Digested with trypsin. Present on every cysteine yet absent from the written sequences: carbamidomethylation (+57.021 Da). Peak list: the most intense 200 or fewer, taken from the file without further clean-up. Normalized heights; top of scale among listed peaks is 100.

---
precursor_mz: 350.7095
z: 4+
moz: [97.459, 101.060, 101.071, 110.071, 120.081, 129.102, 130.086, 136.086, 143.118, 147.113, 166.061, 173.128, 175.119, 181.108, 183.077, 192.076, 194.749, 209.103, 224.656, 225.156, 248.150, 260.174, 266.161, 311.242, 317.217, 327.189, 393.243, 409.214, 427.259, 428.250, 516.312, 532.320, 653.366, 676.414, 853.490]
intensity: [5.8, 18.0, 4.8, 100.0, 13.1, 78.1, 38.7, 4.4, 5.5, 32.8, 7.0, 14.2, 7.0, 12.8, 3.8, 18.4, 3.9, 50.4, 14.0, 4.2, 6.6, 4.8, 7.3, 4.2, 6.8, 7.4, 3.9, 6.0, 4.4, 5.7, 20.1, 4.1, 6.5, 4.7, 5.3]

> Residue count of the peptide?
Length: 13 residues.

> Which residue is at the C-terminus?
Residue: lysine (K).

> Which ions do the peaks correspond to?
147.113 y1 +K; 317.217 y3 +GI; 516.312 y5 +AQ; 653.366 y6 +H; 327.189 y6^2; 853.490 y8 +SI; 532.320 y10^2 +PL; 209.103 b2 +AH; 129.102 y1-H2O; 130.086 y1-NH3; 428.250 y4-NH3; 181.108 a2; 266.161 int HK; 101.071 imm(Q); 110.071 imm(H)

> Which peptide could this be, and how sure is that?
1. AHKPLSIHAQGIK	very high, 99%

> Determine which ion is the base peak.
The identity of the m/z 110.071 peak is imm(H): the immonium ion of histidine.

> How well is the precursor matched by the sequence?
The m/z should be 350.7097 in theory, so the error is -0.5 ppm.